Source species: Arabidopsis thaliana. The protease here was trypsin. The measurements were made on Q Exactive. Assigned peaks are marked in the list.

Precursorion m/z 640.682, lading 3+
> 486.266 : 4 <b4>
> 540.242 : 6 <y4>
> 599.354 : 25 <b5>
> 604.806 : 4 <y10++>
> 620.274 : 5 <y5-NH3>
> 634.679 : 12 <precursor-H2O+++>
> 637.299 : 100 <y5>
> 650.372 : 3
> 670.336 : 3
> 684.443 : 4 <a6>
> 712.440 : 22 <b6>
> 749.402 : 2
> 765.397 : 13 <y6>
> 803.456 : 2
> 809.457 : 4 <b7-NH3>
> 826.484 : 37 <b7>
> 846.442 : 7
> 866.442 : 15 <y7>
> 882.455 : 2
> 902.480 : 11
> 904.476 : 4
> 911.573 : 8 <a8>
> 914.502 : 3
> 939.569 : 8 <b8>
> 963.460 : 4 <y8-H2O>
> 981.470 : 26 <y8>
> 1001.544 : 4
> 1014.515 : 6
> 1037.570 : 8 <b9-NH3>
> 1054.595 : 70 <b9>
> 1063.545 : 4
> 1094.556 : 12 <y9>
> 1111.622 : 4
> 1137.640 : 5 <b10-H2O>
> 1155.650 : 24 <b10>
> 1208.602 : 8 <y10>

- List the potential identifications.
  RVETLLNLDTKPYSDR
Reliability: 99%